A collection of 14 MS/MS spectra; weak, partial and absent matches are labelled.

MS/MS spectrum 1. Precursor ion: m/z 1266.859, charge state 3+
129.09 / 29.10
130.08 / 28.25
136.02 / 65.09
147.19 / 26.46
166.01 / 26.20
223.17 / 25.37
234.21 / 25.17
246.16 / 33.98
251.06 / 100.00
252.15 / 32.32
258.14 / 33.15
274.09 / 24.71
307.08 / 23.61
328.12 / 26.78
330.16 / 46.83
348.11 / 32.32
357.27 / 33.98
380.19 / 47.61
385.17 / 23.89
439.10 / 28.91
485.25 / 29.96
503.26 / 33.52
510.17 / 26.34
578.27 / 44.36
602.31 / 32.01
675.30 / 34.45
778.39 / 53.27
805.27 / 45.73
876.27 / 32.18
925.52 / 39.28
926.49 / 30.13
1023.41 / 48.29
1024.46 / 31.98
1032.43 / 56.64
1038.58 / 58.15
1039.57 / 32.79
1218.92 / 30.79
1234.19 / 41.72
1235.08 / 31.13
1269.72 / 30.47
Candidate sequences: unknown

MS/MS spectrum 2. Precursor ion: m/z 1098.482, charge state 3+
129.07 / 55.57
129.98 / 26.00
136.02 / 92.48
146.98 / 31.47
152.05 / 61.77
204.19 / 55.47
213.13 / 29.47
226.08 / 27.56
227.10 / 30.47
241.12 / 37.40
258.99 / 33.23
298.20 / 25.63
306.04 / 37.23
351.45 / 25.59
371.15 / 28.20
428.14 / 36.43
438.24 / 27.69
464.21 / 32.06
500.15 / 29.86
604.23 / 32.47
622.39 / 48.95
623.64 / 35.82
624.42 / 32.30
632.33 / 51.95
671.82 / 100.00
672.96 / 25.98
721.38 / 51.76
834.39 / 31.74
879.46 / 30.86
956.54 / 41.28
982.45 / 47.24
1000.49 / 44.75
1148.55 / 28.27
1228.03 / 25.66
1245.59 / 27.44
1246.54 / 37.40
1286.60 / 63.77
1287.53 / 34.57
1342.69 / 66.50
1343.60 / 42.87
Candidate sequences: unknown

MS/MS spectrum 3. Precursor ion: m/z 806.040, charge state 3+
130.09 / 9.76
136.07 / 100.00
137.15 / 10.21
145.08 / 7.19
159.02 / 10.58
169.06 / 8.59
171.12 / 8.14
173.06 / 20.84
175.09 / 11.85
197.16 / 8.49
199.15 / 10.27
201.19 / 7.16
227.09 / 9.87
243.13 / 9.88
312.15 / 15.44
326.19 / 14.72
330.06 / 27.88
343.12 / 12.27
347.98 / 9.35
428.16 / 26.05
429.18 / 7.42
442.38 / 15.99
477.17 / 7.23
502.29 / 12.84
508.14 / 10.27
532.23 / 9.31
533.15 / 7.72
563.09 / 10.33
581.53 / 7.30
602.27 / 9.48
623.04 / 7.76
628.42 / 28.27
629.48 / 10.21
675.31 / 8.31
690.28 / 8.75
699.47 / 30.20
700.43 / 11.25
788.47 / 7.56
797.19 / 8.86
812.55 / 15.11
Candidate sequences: no peptide assigned

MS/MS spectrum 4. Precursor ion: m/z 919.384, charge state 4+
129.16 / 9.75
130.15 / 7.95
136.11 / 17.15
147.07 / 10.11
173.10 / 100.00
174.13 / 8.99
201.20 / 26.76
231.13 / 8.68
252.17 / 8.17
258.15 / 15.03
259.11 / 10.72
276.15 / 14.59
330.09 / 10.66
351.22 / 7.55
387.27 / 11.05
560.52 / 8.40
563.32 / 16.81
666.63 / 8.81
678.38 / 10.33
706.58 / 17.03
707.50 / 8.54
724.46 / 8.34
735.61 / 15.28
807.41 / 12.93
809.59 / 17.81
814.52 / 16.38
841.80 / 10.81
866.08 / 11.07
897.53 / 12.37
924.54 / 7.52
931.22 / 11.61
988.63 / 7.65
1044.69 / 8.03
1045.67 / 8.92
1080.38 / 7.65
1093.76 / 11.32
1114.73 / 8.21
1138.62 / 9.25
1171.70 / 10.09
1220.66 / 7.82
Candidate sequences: no confident match

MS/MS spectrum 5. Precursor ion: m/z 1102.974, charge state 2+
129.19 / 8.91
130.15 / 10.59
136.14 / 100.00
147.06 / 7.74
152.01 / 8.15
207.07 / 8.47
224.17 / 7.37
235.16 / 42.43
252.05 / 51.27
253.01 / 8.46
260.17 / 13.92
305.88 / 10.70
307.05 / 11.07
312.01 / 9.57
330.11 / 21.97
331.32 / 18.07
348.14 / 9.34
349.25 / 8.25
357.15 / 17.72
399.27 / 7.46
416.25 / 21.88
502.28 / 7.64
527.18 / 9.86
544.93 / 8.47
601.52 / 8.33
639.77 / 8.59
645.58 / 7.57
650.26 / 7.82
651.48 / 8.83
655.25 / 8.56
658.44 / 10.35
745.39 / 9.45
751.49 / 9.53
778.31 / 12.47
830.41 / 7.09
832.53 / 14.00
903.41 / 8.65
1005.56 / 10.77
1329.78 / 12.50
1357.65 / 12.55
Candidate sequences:
* NHPGSDTS[+79.9663]PEAEASSGGGGVALK	65%
* NHPGS[+79.9663]DTSPEAEASSGGGGVALK	25%
* NHPGSDT[+79.9663]SPEAEASSGGGGVALK	10%
These differ only in where the modification sits.
Organism: Mus musculus
Matched peaks (first sequence):
y1 +K	147.06
y2 +L	260.17
y7	601.52
y8 +G	658.44
y9 +S	745.39
y10 +S	832.53
y11 +A	903.41
y15	1329.78
b2 +NH	252.05
y1-H2O	129.19
y1-NH3	130.15
b2-NH3	235.16
b8-H3PO4	778.31
a2	224.17

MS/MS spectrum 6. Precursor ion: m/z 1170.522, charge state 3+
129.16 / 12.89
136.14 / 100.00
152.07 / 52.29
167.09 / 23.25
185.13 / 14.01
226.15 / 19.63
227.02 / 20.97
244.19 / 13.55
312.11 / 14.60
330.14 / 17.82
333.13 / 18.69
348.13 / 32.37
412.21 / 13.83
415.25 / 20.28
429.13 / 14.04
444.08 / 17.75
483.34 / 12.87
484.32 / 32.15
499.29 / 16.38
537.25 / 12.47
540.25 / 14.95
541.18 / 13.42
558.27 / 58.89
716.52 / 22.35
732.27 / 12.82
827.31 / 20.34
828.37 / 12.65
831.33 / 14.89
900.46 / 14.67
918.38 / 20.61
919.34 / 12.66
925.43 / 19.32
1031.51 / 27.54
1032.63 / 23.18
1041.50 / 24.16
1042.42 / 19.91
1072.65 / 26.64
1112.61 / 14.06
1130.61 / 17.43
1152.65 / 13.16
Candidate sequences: unknown

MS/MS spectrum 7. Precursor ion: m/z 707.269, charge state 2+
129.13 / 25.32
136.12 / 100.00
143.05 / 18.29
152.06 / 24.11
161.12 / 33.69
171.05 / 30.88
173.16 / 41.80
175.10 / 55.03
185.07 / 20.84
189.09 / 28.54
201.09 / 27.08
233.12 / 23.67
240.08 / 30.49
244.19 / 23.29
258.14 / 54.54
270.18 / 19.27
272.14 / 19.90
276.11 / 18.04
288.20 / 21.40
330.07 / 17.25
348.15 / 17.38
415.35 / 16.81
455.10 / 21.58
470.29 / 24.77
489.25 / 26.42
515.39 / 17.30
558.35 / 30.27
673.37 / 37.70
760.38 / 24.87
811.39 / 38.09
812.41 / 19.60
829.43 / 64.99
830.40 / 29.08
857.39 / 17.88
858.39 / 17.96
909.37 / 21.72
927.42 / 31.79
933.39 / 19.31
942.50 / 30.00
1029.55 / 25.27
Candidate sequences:
* TSSLS[+79.9663]SDS[+79.9663]SNLR	65%
* TSS[+79.9663]LSSDS[+79.9663]SNLR	10%
* TSSLS[+79.9663]SDSS[+79.9663]NLR	10%
These differ only in where the modification sits.
Organism: Mus musculus
Matched peaks (first sequence):
y1 +R	175.10
y2 +L	288.20
y4 +SN	489.25
y7 +SDS[+79.9663]	858.39
b2 +TS	189.09
b3 +S	276.11
y2-H2O	270.18
y5-H3PO4	558.35
y6-H3PO4	673.37
y7-H3PO4	760.38
y8-H3PO4	927.42
b2-H2O	171.05
b3-H2O	258.14
a2	161.12

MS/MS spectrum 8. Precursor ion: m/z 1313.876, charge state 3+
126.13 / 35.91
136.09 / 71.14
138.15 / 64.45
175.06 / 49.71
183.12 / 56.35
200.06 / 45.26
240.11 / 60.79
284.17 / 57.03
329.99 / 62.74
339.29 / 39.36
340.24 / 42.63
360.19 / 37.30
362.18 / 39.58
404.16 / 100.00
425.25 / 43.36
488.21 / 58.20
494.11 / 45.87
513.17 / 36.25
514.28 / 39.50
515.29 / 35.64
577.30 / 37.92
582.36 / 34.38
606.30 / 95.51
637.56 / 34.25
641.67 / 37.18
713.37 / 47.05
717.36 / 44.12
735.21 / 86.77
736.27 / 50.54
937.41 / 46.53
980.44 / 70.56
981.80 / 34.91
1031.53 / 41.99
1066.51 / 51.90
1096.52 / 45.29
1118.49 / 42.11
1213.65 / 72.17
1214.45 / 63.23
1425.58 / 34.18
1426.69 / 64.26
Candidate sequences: unknown

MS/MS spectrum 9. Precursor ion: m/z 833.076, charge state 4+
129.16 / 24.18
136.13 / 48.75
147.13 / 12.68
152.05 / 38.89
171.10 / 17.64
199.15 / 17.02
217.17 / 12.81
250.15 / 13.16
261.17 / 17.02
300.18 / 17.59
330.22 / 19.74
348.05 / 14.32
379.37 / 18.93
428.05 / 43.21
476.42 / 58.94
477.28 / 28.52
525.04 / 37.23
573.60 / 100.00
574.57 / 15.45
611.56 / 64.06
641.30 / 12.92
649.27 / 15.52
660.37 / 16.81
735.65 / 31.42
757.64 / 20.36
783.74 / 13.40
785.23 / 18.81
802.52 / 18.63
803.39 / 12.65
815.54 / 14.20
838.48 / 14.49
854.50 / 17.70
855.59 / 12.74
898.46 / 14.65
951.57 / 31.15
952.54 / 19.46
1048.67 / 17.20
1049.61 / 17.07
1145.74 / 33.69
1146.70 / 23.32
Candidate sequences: none found

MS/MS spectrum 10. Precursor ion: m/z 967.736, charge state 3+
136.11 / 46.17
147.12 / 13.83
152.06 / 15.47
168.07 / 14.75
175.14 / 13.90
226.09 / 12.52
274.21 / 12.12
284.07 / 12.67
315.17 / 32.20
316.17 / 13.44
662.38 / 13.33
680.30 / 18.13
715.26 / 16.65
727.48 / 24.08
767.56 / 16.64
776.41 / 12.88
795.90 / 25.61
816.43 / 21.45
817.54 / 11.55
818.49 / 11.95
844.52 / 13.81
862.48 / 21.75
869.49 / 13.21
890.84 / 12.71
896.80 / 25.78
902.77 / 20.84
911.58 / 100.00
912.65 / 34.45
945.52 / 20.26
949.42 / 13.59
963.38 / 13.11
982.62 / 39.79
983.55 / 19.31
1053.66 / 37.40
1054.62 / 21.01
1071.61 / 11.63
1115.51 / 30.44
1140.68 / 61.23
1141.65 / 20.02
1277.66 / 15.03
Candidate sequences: no reliable match

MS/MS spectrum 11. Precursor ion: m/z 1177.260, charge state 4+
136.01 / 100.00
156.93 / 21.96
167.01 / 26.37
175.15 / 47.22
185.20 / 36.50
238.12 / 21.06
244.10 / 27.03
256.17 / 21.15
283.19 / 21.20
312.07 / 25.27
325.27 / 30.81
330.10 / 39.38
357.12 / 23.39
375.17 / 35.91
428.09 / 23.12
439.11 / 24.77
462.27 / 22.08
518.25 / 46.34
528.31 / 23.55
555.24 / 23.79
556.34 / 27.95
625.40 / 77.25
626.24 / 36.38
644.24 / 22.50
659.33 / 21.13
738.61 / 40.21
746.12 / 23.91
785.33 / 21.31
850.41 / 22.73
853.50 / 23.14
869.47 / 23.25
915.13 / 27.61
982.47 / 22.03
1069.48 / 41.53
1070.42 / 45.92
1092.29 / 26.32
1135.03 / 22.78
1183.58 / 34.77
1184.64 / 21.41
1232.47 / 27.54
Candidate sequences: no confident match

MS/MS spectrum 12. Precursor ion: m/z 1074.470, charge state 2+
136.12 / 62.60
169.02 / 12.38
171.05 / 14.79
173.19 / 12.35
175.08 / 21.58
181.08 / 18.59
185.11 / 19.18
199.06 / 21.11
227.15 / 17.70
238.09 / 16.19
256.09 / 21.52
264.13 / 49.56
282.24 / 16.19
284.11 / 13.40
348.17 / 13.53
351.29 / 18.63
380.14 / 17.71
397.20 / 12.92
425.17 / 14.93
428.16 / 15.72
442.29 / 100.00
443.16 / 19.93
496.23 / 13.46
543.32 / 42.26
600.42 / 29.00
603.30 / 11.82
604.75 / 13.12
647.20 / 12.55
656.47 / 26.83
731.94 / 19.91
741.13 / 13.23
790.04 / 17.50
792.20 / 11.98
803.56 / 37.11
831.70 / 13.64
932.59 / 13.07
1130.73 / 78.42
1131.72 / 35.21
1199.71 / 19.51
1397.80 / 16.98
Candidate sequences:
* DSAPTT[+79.9663]PTS[+79.9663]PTEFLTPGLR	50%
* DS[+79.9663]APTTPTS[+79.9663]PTEFLTPGLR	30%
* DSAPT[+79.9663]TPTS[+79.9663]PTEFLTPGLR	10%
These differ only in where the modification sits.
Organism: Mus musculus
Matched peaks (first sequence):
y4	442.29
y5 +T	543.32
y6 +L	656.47
y7 +F	803.56
y8 +E	932.59
y10 +PT	1130.73
y11-H3PO4	1199.71
y11-H3PO4(2+)	600.42
y13-H3PO4	1397.80
y14-H3PO4(2+)	790.04
b2-H2O	185.11
b3-H2O	256.09
a2 or y1	175.08
y4 isotope	443.16
y10 isotope	1131.72

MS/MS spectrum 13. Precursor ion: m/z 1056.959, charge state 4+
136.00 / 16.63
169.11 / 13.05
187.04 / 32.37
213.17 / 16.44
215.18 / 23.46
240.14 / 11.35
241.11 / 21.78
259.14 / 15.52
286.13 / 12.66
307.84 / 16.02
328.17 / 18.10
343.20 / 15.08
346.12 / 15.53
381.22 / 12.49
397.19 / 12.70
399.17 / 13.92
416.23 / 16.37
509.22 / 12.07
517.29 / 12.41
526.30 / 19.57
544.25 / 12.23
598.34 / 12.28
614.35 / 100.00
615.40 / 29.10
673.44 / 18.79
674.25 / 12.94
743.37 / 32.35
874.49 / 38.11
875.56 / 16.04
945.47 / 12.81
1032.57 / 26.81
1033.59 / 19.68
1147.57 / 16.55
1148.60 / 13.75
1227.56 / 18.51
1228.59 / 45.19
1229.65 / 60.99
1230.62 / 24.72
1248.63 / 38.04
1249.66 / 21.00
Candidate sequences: no confident match

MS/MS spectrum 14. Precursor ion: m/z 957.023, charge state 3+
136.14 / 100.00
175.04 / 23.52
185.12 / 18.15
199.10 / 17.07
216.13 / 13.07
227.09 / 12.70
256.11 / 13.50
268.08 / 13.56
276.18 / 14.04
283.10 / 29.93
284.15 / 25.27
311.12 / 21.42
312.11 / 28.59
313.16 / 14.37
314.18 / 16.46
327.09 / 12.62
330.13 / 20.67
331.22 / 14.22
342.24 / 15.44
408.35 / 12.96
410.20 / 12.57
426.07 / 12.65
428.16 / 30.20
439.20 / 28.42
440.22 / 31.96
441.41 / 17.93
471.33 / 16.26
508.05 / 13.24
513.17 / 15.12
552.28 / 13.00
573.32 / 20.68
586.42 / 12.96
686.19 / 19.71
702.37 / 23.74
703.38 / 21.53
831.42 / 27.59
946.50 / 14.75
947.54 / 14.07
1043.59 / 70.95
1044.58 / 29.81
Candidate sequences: no confident match

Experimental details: Derived from Mus musculus. Note that the instrument was Orbitrap Fusion Lumos. Fragment m/z values are accurate only to about 0.5.